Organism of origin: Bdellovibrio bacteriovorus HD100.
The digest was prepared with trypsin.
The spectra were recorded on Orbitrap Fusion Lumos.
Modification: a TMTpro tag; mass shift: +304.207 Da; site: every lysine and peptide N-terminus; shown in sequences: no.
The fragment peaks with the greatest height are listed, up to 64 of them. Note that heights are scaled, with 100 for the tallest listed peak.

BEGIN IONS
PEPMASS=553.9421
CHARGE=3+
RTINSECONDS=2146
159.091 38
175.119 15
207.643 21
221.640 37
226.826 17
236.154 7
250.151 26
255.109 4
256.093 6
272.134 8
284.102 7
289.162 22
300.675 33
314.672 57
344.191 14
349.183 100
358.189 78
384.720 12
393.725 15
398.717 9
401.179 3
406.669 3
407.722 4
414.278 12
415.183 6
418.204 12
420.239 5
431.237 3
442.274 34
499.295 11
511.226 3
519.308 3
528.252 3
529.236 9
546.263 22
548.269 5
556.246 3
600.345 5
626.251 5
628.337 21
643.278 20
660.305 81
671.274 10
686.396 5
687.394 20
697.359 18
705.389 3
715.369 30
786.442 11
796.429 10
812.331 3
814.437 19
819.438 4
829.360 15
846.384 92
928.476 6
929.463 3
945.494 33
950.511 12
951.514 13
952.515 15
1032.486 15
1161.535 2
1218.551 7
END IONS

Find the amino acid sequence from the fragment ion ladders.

Charge 3+ and m/z 553.9421 put the neutral mass of the precursor at 1658.804 Da.

Series: y; read from: C-terminus; start: water plus a proton (19.018):
y1 175.119: +156.101 = R
y2 289.162: +114.043 = N
y3 418.204: +129.042 = E
y4 546.263: +128.059 = Q
y5 660.305: +114.042 = N
y6 846.384: +186.079 = W
y8 1032.486: +186.102 = a gap consistent with S + V
y9 1161.535: +129.049 = E
y10 1218.551: +57.016 = G
MH+ exceeds the last y ion by 441.26, corresponding to H with the terminal +304.21

b ions: N-terminus first, starting mass one proton (1.007):
b1 442.274: +441.267 = H with the terminal +304.21
b2 499.295: +57.021 = G
b3 628.337: +129.042 = E
b4 715.369: +87.032 = S
b5 814.437: +99.068 = V

Assigned peptide HGESVWNQENR, theoretical mass 1658.809 Da.

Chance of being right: 99%
Peak labels: {"349.183": "b4-H2O 2+", "846.384": "y6", "660.305": "y5", "358.189": "b4 2+", "314.672": "b3 2+", "159.091": "imm W", "221.640": "b1 2+", "442.274": "b1", "715.369": "b4", "250.151": "b2 2+", "546.263": "y4", "289.162": "y2", "628.337": "b3", "643.278": "y5-NH3", "814.437": "b5", "697.359": "b4-H2O", "829.360": "y6-NH3", "175.119": "y1", "1032.486": "y8", "418.204": "y3", "414.278": "a1", "499.295": "b2", "786.442": "a5", "796.429": "b5-H2O", "529.236": "y4-NH3", "398.717": "b5-H2O 2+", "272.134": "y2-NH3", "1218.551": "y10", "415.183": "y6-NH3 2+", "600.345": "a3", "548.269": "prec-NH3 3+", "407.722": "b5 2+", "401.179": "y3-NH3", "528.252": "y4-H2O", "1161.535": "y9"}